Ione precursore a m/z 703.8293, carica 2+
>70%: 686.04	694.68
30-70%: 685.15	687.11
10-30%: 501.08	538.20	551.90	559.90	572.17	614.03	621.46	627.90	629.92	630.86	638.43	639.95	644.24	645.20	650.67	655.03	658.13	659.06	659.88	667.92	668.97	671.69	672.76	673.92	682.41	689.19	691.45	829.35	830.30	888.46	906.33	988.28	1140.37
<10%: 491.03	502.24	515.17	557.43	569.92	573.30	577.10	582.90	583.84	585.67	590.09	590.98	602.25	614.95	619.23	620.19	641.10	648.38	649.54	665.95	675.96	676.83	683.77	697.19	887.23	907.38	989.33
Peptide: YAALTGSELSM(+15.99)TF
Confidence in the match: secure, 99%
Modifications: oxidation on M11
Elemental formula: C62H95N13O22S
Error: +0.4 ppm
Matched intensity: 19%
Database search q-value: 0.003
From protein: Trehalose-6-phosphate hydrolase (treC, P28904)
Species: Escherichia coli
Precursor neutral mass: 1405.644 Da
Termini: one end was not made by the enzyme
Matched peaks:
694.68 → precursor-H2O²⁺
906.33 → b9
501.08 → y4
1140.37 → b11
988.28 → y9
614.03 → y5
989.33 → y9 13C
577.10 → b6
907.38 → b9 13C
887.23 → y8

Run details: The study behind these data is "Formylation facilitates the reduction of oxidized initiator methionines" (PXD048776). Source species: Escherichia coli. Experimental condition: method: C18 nanoLC, Orbitrap Fusion Lumos, positive mode, DDA CID. The protein sample was treated with trypsin for digestion. Fragmented by CID. Fragment masses are of low resolution, good to about 0.5 m/z.